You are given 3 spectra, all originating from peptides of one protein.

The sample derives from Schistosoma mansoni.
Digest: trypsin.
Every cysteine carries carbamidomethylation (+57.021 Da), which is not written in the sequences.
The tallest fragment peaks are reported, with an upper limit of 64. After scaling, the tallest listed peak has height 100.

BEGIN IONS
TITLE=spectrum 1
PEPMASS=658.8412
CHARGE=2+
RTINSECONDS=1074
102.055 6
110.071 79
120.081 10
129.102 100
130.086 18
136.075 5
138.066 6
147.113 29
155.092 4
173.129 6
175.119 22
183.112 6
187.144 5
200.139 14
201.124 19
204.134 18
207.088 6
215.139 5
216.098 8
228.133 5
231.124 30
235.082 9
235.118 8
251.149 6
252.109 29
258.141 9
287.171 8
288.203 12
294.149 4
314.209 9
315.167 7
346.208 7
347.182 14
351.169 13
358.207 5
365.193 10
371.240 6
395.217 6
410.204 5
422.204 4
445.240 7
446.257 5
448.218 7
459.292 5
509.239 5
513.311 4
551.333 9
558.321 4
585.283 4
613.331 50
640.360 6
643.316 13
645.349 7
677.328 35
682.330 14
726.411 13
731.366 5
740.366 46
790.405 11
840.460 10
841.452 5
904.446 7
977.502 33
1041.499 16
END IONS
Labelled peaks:
y1 +K	147.11
y2 +G	204.13
y3 +M[Oxidation]	351.17
y4 +A	422.20
y5 +S	509.24
y7 +PA	677.33
y8 +L	790.41
y9 +N	904.45
y10 +H	1041.50
b5	640.36
y1-H2O	129.10
y1-NH3	130.09
y3-CH4SO	287.17
y4-CH4SO	358.21
y5-CH4SO	445.24
y7-CH4SO	613.33
y8-CH4SO	726.41
y9-CH4SO	840.46
b3-H2O	395.22
internal HNL	365.19
immonium H	110.07
immonium F	120.08
ID: FKHNLPASAM[Oxidation]GK
Certainty: 99%

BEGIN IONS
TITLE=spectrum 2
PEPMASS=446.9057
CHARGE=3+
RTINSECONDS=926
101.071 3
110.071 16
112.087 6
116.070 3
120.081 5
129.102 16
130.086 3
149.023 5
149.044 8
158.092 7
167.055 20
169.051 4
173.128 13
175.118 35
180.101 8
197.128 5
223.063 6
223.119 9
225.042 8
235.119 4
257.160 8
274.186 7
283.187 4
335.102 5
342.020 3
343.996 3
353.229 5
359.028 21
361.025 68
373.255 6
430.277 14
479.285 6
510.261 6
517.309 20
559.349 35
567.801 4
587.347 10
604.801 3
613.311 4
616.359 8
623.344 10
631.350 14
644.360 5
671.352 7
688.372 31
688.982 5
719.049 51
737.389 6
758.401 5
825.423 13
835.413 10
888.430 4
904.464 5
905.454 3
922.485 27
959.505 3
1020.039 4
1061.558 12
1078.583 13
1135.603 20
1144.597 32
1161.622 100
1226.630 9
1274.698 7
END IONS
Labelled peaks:
y1 +R	175.12
y2 +V	274.19
y3 +V	373.26
y4 +G	430.28
y5 +S	517.31
y6 +N	631.35
y7 +G	688.37
y8 +H	825.42
y9 +P	922.49
y10 +R	1078.58
y11^2+ +M[Oxidation]	613.31
y1-NH3	158.09
y2-NH3	257.16
y9-H2O	904.46
y9-NH3	905.45
y10-NH3	1061.56
y11-CH4SO	1161.62
y11-NH3^2+	604.80
b2-CH4SO	197.13
b3-CH4SO	353.23
b6-CH4SO	644.36
b7-CH4SO	758.40
immonium H	110.07
immonium R-NH3	112.09
ID: IM[Oxidation]RPHGNSGVVR
Certainty: 99%

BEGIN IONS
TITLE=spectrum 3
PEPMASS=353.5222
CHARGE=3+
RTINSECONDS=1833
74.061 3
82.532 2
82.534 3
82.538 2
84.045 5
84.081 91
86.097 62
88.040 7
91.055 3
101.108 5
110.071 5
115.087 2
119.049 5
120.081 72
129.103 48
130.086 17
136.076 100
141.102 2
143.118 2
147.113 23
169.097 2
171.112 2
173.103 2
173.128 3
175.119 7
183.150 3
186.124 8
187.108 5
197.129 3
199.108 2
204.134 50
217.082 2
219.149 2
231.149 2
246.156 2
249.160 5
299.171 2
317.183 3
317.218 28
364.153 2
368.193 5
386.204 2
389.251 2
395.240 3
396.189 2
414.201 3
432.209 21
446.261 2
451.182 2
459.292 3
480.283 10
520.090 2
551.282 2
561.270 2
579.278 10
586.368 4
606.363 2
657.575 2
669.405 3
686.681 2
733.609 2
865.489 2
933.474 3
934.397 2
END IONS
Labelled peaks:
y1 +K	147.11
y1^2+	74.06
y2 +G	204.13
y3 +L	317.22
y4 +Y	480.28
b3 +KST	317.18
b4 +D	432.21
b5 +F	579.28
y1-H2O	129.10
y1-NH3	130.09
y2-H2O	186.12
y2-NH3	187.11
b2-NH3	199.11
b3-H2O	299.17
b4-H2O	414.20
b5-H2O	561.27
a1	101.11
a5	551.28
internal LG-CO	143.12
internal LG	171.11
internal TD	217.08
internal TDF	364.15
internal STDF	451.18
immonium K-NH3	84.08
immonium L/I	86.10
immonium D	88.04
immonium F	120.08
immonium Y	136.08
ID: KSTDFYLGK
Certainty: 99%

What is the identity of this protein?
Large ribosomal subunit protein eL33 (G4LY60).

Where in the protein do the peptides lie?
KSTDFYLGK (54-62), IMRPHGNSGVVR (92-103), FKHNLPASAMGK (106-117).

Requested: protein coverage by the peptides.
Coverage by residue: 33 of 128 (26%).